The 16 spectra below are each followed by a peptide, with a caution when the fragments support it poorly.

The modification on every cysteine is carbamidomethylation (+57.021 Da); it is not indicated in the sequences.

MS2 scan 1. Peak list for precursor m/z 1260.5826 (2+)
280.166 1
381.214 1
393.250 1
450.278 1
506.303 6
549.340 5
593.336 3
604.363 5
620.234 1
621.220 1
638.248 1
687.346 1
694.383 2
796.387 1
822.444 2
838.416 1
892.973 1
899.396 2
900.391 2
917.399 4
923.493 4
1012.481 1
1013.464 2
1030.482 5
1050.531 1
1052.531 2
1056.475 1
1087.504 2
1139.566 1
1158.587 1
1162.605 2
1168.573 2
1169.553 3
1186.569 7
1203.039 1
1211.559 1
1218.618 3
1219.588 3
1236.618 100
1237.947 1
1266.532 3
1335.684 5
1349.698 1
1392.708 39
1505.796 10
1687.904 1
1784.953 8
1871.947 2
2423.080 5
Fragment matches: [(506.30, "y4"), (593.34, "y5 +S"), (694.38, "y6 +T"), (822.44, "y7 +Q"), (923.49, "y8 +T"), (1052.53, "y9 +E"), (1139.57, "y10 +S"), (1236.62, "y11 +P"), (1335.68, "y12 +V"), (1392.71, "y13 +G"), (1505.80, "y14 +I"), (638.25, "b6"), (1218.62, "y11-18"), (1219.59, "y11-17"), (1687.90, "y16-98"), (1784.95, "y17-98"), (892.97, "y17-98^2+"), (620.23, "b6-18"), (621.22, "b6-17"), (917.40, "b9-98"), (1030.48, "b10-98"), (1087.50, "b11-98"), (1186.57, "b12-98"), (1266.53, "b12-18")]
Top candidate: SFNSDSPS[Phospho]IIGVPSETQTSPVER[Label:13C(6)]
Estimated probability: 98%
Modified residues: phosphorylation on S8 and a heavy SILAC label on R23
Neutral mass: 2519.151 Da
Order not fixed by the main ion series: S1-S6, P7-I9, P20-R23

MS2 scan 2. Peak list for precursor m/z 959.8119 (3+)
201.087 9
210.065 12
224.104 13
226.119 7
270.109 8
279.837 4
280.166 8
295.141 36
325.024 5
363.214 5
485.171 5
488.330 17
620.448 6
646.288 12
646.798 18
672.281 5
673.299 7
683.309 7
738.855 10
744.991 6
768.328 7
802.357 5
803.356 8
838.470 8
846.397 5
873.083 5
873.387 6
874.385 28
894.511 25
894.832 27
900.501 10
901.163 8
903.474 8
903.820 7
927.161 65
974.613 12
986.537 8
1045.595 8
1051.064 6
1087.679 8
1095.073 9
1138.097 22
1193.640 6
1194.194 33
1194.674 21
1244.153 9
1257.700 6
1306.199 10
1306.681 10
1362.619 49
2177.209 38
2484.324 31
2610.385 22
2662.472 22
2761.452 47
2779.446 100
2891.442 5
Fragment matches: [(488.33, "y4"), (620.45, "y5 +K[Label:2H(4)]"), (974.61, "y9"), (1087.68, "y10 +L"), (986.54, "y19^2+"), (1051.06, "y20^2+ +E"), (1138.10, "y22^2+ +SS"), (226.12, "b3 +APG"), (1045.60, "y21-98^2+"), (2177.21, "y22-98"), (1306.20, "y26-98^2+"), (295.14, "b4-98"), (672.28, "b7-18"), (927.16, "parent-98^3+")]
Top candidate: APGS[Phospho]PLSSEGAAGEGVR[Label:13C(6)]T[Phospho]LGPAEK[Label:2H(4)]PPLR[Label:13C(6)]
Estimated probability: 85%
Modified residues: phosphorylation on S4, a heavy SILAC label on R17, phosphorylation on T18, a SILAC label on K24 and a heavy SILAC label on R28
Neutral mass: 2876.414 Da
Order not fixed by the main ion series: A1-G3, S4-L6, G10-T18, G20-E23, P25-R28

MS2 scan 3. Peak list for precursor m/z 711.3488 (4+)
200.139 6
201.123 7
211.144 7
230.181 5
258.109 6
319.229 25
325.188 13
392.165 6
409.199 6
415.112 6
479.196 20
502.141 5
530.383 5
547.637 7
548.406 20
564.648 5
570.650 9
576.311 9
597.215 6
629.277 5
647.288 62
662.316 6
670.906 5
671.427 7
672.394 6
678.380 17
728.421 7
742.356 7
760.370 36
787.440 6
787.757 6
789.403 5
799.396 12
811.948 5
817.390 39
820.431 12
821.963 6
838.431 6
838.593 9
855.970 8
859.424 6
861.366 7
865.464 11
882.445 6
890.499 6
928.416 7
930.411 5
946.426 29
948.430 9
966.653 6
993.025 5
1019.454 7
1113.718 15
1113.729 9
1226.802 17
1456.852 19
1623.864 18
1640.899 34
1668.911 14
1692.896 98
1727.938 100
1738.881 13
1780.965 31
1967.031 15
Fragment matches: [(319.23, "y3 +PAK[Label:2H(4)]"), (548.41, "y5 +PK[Label:2H(4)]"), (838.59, "y8 +SAK[Label:2H(4)]"), (966.65, "y9 +Q"), (1113.72, "y10 +F"), (1226.80, "y11 +L"), (671.43, "y12^2+ +D"), (1456.85, "y13 +D"), (1738.88, "y15 +S[Phospho]D"), (479.20, "b4"), (647.29, "b6 +PA"), (760.37, "b7 +L"), (817.39, "b8 +G"), (946.43, "b9 +E"), (1640.90, "y15-98"), (1727.94, "y16-98"), (993.03, "y19-98^2+"), (629.28, "b6-18"), (742.36, "b7-18"), (928.42, "b9-18"), (789.40, "a8"), (230.18, "K[Label:2H(4)]P internal"), (258.11, "GEA internal"), (392.17, "PM[Oxidation]F internal")]
Top candidate: SPM[Oxidation]FPALGEASS[Phospho]DDDLFQSAK[Label:2H(4)]PK[Label:2H(4)]PAK[Label:2H(4)]
Estimated probability: 65%
Could also be: SPM[Oxidation]FPALGEAS[Phospho]SDDDLFQSAK[Label:2H(4)]PK[Label:2H(4)]PAK[Label:2H(4)] (30%)
The doubt is over which residue is modified.
Neutral mass: 2841.366 Da

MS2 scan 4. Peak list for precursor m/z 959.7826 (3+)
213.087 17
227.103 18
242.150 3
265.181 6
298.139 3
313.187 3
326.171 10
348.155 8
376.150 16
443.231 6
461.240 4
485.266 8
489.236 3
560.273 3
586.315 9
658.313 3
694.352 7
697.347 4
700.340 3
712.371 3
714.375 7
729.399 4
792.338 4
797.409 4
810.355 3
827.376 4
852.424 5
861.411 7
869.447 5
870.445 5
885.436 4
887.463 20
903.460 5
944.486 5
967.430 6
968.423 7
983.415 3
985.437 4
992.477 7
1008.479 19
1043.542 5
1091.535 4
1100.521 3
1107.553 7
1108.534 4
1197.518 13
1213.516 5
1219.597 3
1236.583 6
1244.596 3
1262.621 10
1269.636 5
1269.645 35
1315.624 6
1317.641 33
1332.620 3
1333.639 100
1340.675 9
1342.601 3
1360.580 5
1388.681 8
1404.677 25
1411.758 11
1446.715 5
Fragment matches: [(265.18, "y2 +NK[Label:2H(4)]"), (485.27, "y4 +GY"), (586.32, "y5 +T"), (714.38, "y6 +Q"), (861.41, "y7 +M[Oxidation]"), (1008.48, "y8 +F"), (1107.55, "y9 +V"), (1236.58, "y10 +E"), (1333.64, "y11 +P"), (1404.68, "y12 +A"), (242.15, "b2 +QL"), (313.19, "b3 +A"), (827.38, "b7"), (985.44, "b9 +GT"), (1197.52, "b11 +PD"), (1360.58, "b12 +Y"), (697.35, "y6-17"), (797.41, "y7-64"), (1043.54, "y9-64"), (1269.65, "y11-64"), (1315.62, "y11-18"), (658.31, "y11-18^2+"), (1340.68, "y12-64"), (443.23, "b4-17"), (729.40, "b7-98"), (810.36, "b7-17"), (887.46, "b9-98"), (967.43, "b9-18"), (968.42, "b9-17"), (1262.62, "b12-98"), (1446.72, "b14-98"), (213.09, "PD internal"), (227.10, "PE internal"), (298.14, "APE internal"), (326.17, "PEV internal"), (376.15, "PDY internal"), (489.24, "PDYI internal"), (560.27, "PDYIA internal")]
Top candidate: QLAFS[Phospho]TVGTPDYIAPEVFM[Oxidation]QTGYNK[Label:2H(4)]
Estimated probability: 75%
Could also be: QLAFST[Phospho]VGTPDYIAPEVFM[Oxidation]QTGYNK[Label:2H(4)] (25%)
The doubt is over which residue is modified.
Neutral mass: 2876.326 Da

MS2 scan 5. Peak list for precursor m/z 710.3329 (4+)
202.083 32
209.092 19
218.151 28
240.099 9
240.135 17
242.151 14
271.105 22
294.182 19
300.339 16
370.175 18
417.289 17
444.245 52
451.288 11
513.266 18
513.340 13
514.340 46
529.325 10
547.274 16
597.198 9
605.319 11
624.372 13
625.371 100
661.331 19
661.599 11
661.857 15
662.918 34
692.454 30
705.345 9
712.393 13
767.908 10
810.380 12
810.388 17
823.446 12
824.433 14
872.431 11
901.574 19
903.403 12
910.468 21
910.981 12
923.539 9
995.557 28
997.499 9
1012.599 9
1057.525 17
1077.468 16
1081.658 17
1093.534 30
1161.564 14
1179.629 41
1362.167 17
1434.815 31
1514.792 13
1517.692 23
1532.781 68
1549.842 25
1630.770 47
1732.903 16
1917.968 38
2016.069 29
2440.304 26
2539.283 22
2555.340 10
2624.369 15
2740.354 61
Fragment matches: [(218.15, "y2 +AK"), (444.25, "y4 +PE"), (370.18, "y6^2+ +KS[Phospho]"), (810.38, "y7 +A"), (1093.53, "y10 +PSV"), (547.27, "y10^2+"), (1517.69, "y13 +SRT[Phospho]"), (1630.77, "y14 +L"), (872.43, "y15^2+ +I"), (1057.53, "y19^2+"), (705.35, "y19^3+"), (202.08, "b2 +SN"), (597.20, "b5 +S[Phospho]VE"), (661.33, "b12^2+"), (513.27, "y5-98"), (995.56, "y10-98"), (1532.78, "y14-98"), (1732.90, "y16-98"), (2016.07, "y19-98"), (2539.28, "y23-98"), (271.11, "b3-98"), (903.40, "b8-18"), (910.47, "b9-98"), (997.50, "b10-98"), (1077.47, "b10-18")]
Top candidate: SNS[Phospho]VEKPVSSILSRT[Phospho]PSVAKS[Phospho]PEAK
Estimated probability: 65%
Could also be: SNS[Phospho]VEKPVSSILS[Phospho]RTPSVAKS[Phospho]PEAK (20%); S[Phospho]NSVEKPVSSILSRT[Phospho]PSVAKS[Phospho]PEAK (10%)
The doubt is over which residue is modified.
Neutral mass: 2837.302 Da

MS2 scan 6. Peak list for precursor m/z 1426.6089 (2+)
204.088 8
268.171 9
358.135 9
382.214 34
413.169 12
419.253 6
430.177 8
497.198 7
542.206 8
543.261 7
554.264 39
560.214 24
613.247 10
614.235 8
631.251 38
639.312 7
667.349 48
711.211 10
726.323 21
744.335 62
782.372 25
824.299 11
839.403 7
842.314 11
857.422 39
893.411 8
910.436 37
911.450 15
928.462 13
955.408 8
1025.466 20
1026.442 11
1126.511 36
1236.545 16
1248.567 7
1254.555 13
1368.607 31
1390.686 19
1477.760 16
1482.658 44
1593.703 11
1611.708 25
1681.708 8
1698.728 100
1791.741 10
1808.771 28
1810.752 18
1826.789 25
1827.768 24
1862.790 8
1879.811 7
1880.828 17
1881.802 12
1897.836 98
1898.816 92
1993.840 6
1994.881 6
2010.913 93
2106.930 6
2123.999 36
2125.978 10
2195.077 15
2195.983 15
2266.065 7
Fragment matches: [(268.17, "y2 +SR[Label:13C(6)]"), (382.21, "y3 +N"), (554.26, "y5 +GD"), (667.35, "y6 +L"), (782.37, "y7 +D"), (910.44, "y8 +Q"), (1025.47, "y9 +D"), (1126.51, "y10 +T"), (1254.56, "y11 +Q"), (1368.61, "y12 +N"), (1482.66, "y13 +N"), (1611.71, "y14 +E"), (1698.73, "y15 +S"), (1826.79, "y16 +Q"), (1897.84, "y17 +A"), (2010.91, "y18 +I"), (2124.00, "y19 +L"), (2266.07, "y21 +AA"), (842.31, "b8"), (955.41, "b9 +I"), (1026.44, "b10 +A"), (1827.77, "b17"), (893.41, "y8-17"), (1236.55, "y11-18"), (1593.70, "y14-18"), (1681.71, "y15-17"), (1808.77, "y16-18"), (1879.81, "y17-18"), (1880.83, "y17-17"), (358.14, "b4-98"), (560.21, "b6-98"), (631.25, "b7-98"), (711.21, "b7-18"), (744.34, "b8-98"), (824.30, "b8-18"), (857.42, "b9-98"), (928.46, "b10-98"), (1810.75, "b17-17")]
Top candidate: SNSS[Phospho]MAALIAQSENNQTDQDLGDNSR[Label:13C(6)]
Estimated probability: 55%
Could also be: SNS[Phospho]SMAALIAQSENNQTDQDLGDNSR[Label:13C(6)] (25%); S[Phospho]NSSMAALIAQSENNQTDQDLGDNSR[Label:13C(6)] (15%)
The doubt is over which residue is modified.
Neutral mass: 2851.203 Da

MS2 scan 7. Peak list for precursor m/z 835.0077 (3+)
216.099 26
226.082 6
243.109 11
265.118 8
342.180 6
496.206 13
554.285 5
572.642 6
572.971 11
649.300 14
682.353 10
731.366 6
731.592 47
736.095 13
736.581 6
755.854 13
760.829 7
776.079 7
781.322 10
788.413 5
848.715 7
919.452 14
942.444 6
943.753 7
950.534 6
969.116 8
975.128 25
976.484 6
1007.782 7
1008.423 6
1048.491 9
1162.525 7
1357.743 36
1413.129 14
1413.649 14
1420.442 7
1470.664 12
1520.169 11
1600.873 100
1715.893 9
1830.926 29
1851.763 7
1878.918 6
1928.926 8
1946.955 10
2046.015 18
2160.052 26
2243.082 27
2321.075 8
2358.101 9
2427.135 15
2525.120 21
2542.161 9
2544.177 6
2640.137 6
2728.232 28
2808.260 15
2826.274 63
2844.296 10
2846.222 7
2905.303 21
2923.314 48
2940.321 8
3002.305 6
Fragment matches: [(788.41, "y6"), (919.45, "y7 +M"), (1048.49, "y8 +E"), (1162.53, "y9 +N"), (554.29, "b4"), (1851.76, "y16-98"), (265.12, "a2")]
Top candidate: YEK[Label:2H(4)]EFGDGS[Phospho]DENEMEEHELK[Label:2H(4)]
Estimated probability: 60%
Could also be: Y[Phospho]EK[Label:2H(4)]EFGDGSDENEMEEHELK[Label:2H(4)] (25%)
The doubt is over which residue is modified.
Neutral mass: 2502.001 Da

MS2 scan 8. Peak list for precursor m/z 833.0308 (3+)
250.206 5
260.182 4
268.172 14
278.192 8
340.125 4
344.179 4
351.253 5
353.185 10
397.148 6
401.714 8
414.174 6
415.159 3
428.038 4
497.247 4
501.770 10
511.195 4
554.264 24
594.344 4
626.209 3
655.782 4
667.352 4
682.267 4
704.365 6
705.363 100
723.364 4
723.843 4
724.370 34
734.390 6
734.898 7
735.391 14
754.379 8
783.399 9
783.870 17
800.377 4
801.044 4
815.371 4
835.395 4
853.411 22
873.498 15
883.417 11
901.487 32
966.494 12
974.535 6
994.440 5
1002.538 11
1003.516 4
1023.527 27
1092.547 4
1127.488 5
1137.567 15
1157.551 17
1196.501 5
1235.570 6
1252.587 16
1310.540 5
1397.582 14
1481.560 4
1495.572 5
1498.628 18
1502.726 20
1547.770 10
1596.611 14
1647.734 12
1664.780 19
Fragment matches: [(250.21, "y2 +VK[Label:2H(4)]"), (351.25, "y3 +T"), (594.34, "y5 +NE"), (754.38, "y6 +C"), (883.42, "y7 +E"), (1127.49, "y9 +DE"), (1495.57, "y12 +SNS[Phospho]"), (1596.61, "y13 +T"), (260.18, "b2 +R[Label:13C(6)]P"), (705.36, "b6"), (353.19, "b6^2+"), (401.71, "b7^2+ +P"), (901.49, "b8 +V"), (1002.54, "b9 +T"), (501.77, "b9^2+"), (994.44, "y8-18"), (1196.50, "y10-98"), (1310.54, "y11-98"), (655.78, "y11-98^2+"), (1397.58, "y12-98"), (1498.63, "y13-98"), (344.18, "b6-18^2+"), (873.50, "a8"), (974.54, "a9"), (800.38, "parent-98^3+")]
Top candidate: R[Label:13C(6)]PTETNPVTSNS[Phospho]DEECNETVK[Label:2H(4)]
Estimated probability: 90%
Could also be: R[Label:13C(6)]PTETNPVTS[Phospho]NSDEECNETVK[Label:2H(4)] (10%)
The doubt is over which residue is modified.
Modified residues: a heavy SILAC label on R1, phosphorylation on S12 and a SILAC label on K21
Neutral mass: 2496.071 Da
Order not fixed by the main ion series: R1-P2, T3-N6, S10-S12, D13-E14, N17-E18, V20-K21

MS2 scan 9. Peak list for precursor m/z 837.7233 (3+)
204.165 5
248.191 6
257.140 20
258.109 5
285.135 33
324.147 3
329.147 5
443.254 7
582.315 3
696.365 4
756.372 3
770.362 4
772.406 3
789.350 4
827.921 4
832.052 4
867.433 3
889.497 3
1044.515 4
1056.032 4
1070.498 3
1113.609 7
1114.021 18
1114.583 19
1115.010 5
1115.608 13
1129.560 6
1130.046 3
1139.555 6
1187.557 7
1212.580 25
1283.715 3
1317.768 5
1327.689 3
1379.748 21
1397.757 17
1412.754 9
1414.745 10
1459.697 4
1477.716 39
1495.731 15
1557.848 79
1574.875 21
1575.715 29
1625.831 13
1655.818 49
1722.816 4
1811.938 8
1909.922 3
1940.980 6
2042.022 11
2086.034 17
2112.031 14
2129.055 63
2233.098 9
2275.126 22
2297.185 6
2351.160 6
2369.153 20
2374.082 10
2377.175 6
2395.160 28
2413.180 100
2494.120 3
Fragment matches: [(756.37, "y12^2+"), (1909.92, "y16"), (1070.50, "y18^2+ +TE"), (1114.02, "y19^2+ +S"), (2374.08, "y20 +F"), (1187.56, "y20^2+"), (285.14, "b2 +HF"), (1625.83, "y14-98"), (1811.94, "y16-98"), (1940.98, "y17-98"), (2042.02, "y18-98"), (2129.06, "y19-98"), (770.36, "b7-18"), (257.14, "a2"), (832.05, "parent-17^3+")]
Top candidate: HFSTESVPDEEGR[Label:13C(6)]QS[Phospho]PAMR[Label:13C(6)]PR[Label:13C(6)]
Estimated probability: 75%
Could also be: HFSTES[Phospho]VPDEEGR[Label:13C(6)]QSPAMR[Label:13C(6)]PR[Label:13C(6)] (5%)
The doubt is over which residue is modified.
Neutral mass: 2510.148 Da

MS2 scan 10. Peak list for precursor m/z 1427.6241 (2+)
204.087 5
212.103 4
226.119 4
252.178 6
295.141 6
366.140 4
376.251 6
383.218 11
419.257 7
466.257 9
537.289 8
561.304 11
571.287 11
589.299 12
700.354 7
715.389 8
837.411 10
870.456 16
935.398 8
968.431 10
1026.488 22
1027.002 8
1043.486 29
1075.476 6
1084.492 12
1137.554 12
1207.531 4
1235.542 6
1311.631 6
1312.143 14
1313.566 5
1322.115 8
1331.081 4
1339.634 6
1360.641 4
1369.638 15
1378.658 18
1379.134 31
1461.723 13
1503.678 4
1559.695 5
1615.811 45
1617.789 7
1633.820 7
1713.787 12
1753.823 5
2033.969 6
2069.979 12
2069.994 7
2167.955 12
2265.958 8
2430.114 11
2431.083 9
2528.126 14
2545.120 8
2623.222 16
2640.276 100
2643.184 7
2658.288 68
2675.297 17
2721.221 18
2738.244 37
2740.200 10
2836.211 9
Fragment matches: [(252.18, "y2 +AR[Label:13C(6)]"), (383.22, "y3 +M"), (935.40, "y7"), (1235.54, "y11"), (1713.79, "y17"), (2265.96, "y22"), (589.30, "b5"), (466.26, "y4-98"), (537.29, "y5-98"), (700.35, "y6-98"), (837.41, "y7-98"), (1137.55, "y11-98"), (1461.72, "y15-98"), (1615.81, "y17-98"), (2167.96, "y22-98"), (1084.49, "y22-98^2+"), (1313.57, "y25-18^2+"), (2643.18, "y26-98"), (1322.12, "y26-98^2+"), (571.29, "b5-18"), (1043.49, "b10-98"), (561.30, "a5"), (1378.66, "parent-98^2+"), (212.10, "GPG internal")]
Top candidate: LPNTYPNSSS[Phospho]PGPGGLGGSVHYAT[Phospho]MAR[Label:13C(6)]
Estimated probability: 80%
Could also be: LPNTYPNS[Phospho]SSPGPGGLGGSVHYAT[Phospho]MAR[Label:13C(6)] (5%)
The doubt is over which residue is modified.
Neutral mass: 2853.234 Da

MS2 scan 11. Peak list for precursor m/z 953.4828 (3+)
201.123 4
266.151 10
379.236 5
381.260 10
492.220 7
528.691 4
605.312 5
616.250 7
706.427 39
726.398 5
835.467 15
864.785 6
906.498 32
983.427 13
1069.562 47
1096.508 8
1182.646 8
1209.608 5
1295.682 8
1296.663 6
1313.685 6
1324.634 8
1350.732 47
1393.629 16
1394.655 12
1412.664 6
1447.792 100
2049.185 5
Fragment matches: [(381.26, "y3 +SLR[Label:13C(6)]"), (706.43, "y6 +PLD"), (835.47, "y7 +E"), (906.50, "y8 +A"), (1069.56, "y9 +Y"), (1182.65, "y10 +L"), (1350.73, "y12 +PA"), (1447.79, "y13 +P"), (983.43, "b9"), (1096.51, "b10 +L"), (1209.61, "b11 +L"), (1324.63, "b12 +D"), (1313.69, "b13-98"), (1393.63, "b13-18"), (201.12, "SL internal"), (266.15, "PPA internal"), (379.24, "PPAL internal")]
Top candidate: LPS[Phospho]PPGPQELLDSPPALYAEPLDSLR[Label:13C(6)]
Estimated probability: 90%
Modified residues: phosphorylation on S3 and a heavy SILAC label on R26
Neutral mass: 2857.427 Da
Order not fixed by the main ion series: L1-E9, P15-A16, P21-D23, S24-R26

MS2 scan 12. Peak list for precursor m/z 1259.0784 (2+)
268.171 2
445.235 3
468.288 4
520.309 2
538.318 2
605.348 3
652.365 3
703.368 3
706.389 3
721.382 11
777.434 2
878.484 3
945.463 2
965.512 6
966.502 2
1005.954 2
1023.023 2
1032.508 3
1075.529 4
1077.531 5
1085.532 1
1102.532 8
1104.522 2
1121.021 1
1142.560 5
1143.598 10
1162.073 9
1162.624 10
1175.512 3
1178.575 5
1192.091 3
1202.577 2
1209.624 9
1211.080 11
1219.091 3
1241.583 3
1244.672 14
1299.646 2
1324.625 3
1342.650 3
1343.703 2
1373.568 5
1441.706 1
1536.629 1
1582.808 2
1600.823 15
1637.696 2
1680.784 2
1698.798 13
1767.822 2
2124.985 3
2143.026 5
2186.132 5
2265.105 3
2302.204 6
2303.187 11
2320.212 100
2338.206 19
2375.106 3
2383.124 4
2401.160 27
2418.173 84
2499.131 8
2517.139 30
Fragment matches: [(268.17, "y2 +SR[Label:13C(6)]"), (468.29, "y4 +SL"), (605.35, "y5 +H"), (706.39, "y6 +T"), (777.43, "y7 +A"), (878.48, "y8 +T"), (1342.65, "y12"), (1441.71, "y13 +V"), (1698.80, "y15 +PC"), (538.32, "b4"), (652.37, "b5 +N"), (1175.51, "b9"), (1244.67, "y12-98"), (1324.63, "y12-18"), (1600.82, "y15-98"), (1680.78, "y15-18"), (1767.82, "y16-98"), (1005.95, "y18-98^2+"), (2143.03, "y19-98"), (520.31, "b4-18"), (721.38, "b6-98"), (1077.53, "b9-98"), (1178.58, "b10-98"), (2517.14, "parent")]
Top candidate: YIK[Label:2H(4)]ENS[Phospho]PCVTPVS[Phospho]TATHSLSR[Label:13C(6)]
Estimated probability: 65%
Could also be: YIK[Label:2H(4)]ENS[Phospho]PCVT[Phospho]PVSTATHSLSR[Label:13C(6)] (30%)
The doubt is over which residue is modified.
Neutral mass: 2516.142 Da

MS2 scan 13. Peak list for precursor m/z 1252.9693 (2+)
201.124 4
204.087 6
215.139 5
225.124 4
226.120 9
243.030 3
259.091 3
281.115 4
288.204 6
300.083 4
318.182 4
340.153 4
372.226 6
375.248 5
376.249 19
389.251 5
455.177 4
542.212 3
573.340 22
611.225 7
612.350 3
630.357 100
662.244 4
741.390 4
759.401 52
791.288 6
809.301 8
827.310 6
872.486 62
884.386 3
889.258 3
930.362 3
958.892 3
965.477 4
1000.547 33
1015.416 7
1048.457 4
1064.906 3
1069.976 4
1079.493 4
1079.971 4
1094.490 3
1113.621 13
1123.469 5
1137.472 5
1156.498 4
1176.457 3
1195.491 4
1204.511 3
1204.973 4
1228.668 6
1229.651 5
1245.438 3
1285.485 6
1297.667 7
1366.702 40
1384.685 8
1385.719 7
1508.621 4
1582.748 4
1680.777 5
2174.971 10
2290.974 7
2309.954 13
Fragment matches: [(288.20, "y2 +LR"), (389.25, "y3 +T"), (573.34, "y5 +PS"), (630.36, "y6 +G"), (759.40, "y7 +E"), (872.49, "y8 +L"), (1000.55, "y9 +Q"), (1113.62, "y10 +L"), (1228.67, "y11 +D"), (372.23, "y3-17"), (612.35, "y6-18"), (741.39, "y7-18"), (1297.67, "y12-98"), (884.39, "y16-98^2+"), (225.12, "b2-18"), (340.15, "b3-18"), (455.18, "b4-18"), (542.21, "b5-98"), (215.14, "a2")]
Top candidate: ELDDS[Phospho]SS[Phospho]ESS[Phospho]DLQLEGPSTLR
Estimated probability: 35%
Could also be: ELDDS[Phospho]SSES[Phospho]S[Phospho]DLQLEGPSTLR (15%); ELDDS[Phospho]SS[Phospho]ES[Phospho]SDLQLEGPSTLR (10%); ELDDSS[Phospho]S[Phospho]ESS[Phospho]DLQLEGPSTLR (10%)
The doubt is over which residue is modified.
Neutral mass: 2503.924 Da

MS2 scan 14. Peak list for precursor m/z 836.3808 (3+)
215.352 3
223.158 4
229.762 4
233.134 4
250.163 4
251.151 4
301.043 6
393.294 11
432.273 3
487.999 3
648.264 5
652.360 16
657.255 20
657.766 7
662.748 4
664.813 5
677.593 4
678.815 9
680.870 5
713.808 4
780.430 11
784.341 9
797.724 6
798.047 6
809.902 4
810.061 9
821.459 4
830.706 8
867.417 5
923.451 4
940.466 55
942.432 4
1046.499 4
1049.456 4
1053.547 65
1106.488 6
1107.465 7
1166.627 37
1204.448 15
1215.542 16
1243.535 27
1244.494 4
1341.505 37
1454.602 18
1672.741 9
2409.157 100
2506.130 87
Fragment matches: [(393.29, "y3 +VLR[Label:13C(6)]"), (652.36, "y6 +SGD"), (780.43, "y7 +Q"), (940.47, "y8 +C"), (1053.55, "y9 +I"), (1166.63, "y10 +L"), (680.87, "y12^2+ +GH"), (809.90, "y14^2+ +EE"), (867.42, "y15^2+ +D"), (250.16, "b2 +SR[Label:13C(6)]"), (1204.45, "b10"), (1341.51, "b11 +H"), (1454.60, "b12 +L"), (784.34, "b13^2+ +I"), (1107.47, "b19^2+"), (923.45, "y8-17"), (233.13, "b2-17"), (432.27, "b4-98"), (1049.46, "b9-98"), (1106.49, "b10-98"), (1243.54, "b11-98"), (662.75, "b11-17^2+"), (678.82, "b12-98^2+"), (830.71, "parent-17^3+"), (251.15, "HL internal")]
Top candidate: SR[Label:13C(6)]S[Phospho]IEDDEEGHLICQSGDVLR[Label:13C(6)]
Estimated probability: 98%
Modified residues: a heavy SILAC label on R2, phosphorylation on S3 and a heavy SILAC label on R21
Neutral mass: 2506.121 Da
Order not fixed by the main ion series: S1-R2, S3-D6, S16-D18, L20-R21

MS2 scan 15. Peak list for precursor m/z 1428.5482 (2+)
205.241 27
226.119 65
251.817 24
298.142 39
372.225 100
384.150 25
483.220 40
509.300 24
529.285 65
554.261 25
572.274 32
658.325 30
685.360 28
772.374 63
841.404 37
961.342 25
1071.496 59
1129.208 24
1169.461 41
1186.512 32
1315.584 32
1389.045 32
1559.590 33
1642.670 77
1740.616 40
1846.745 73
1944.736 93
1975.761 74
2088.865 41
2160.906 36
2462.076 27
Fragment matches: [(529.29, "y4"), (658.33, "y5 +E"), (772.37, "y7 +GG"), (1169.46, "y10 +TES[Phospho]"), (572.27, "b6"), (685.36, "b7 +I"), (841.40, "y8-98"), (1071.50, "y10-98"), (1186.51, "y11-98"), (1740.62, "y15-98"), (1944.74, "y17-98"), (384.15, "b4-18"), (483.22, "b5-18"), (554.26, "b6-18")]
Top candidate: GQDTVAIEGFT[Phospho]DEEDTES[Phospho]GGEGQYR[Label:13C(6)]
Estimated probability: 90%
Modified residues: phosphorylation on T11, phosphorylation on S18 and a heavy SILAC label on R25
Neutral mass: 2855.082 Da
Order not fixed by the main ion series: G1-A6, E8-D15, T16-S18, G22-R25

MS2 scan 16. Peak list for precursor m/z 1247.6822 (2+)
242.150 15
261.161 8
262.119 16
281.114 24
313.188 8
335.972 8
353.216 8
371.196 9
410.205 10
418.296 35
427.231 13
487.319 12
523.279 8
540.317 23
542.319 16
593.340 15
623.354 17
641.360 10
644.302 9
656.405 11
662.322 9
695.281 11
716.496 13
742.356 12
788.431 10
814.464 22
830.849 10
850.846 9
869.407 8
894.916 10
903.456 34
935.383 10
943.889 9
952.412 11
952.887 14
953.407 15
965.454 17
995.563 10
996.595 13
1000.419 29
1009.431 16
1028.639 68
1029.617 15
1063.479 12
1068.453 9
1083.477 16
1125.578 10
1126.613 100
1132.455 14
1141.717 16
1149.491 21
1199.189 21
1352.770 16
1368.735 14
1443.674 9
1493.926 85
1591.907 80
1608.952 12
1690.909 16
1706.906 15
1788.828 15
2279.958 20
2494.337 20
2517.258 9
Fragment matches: [(418.30, "y4"), (814.46, "y7 +PK[Label:2H(4)]S[Phospho]"), (1126.61, "y11"), (1352.77, "y13 +LL"), (1591.91, "y16 +PAA"), (1706.91, "y17 +D"), (242.15, "b2 +LQ"), (313.19, "b3 +A"), (427.23, "b4 +N"), (540.32, "b5 +L"), (641.36, "b6 +T"), (788.43, "b7 +F"), (903.46, "b8 +D"), (1368.74, "b13"), (487.32, "y5-98"), (716.50, "y7-98"), (1028.64, "y11-98"), (1141.72, "y12-98"), (1493.93, "y16-98"), (1608.95, "y17-98"), (410.21, "b4-17"), (523.28, "b5-17"), (623.35, "b6-18"), (353.22, "PAAL internal"), (542.32, "PGASPK[Label:2H(4)] internal")]
Top candidate: LQANLTFDPAALLPGASPK[Label:2H(4)]S[Phospho]PGLK[Label:2H(4)]
Estimated probability: 99%
Modified residues: a SILAC label on K19, phosphorylation on S20 and a SILAC label on K24
Neutral mass: 2493.350 Da
Order not fixed by the main ion series: L1-Q2, P9-A11, P14-S17, P18-S20, P21-K24

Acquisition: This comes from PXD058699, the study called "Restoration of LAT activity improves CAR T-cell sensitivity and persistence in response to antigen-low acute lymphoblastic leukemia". Sample: Homo sapiens. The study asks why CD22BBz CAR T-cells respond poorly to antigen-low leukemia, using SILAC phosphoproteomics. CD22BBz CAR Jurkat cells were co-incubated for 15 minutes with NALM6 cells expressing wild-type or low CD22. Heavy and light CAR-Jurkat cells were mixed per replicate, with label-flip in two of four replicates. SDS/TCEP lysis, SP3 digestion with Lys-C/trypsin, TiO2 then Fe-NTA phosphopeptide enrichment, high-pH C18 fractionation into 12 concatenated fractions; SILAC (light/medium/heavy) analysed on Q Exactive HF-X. The enzyme used for digestion was trypsin. Mass spectrometer used: Q Exactive HF-X. Note that fragments of known charge are reported as if singly charged.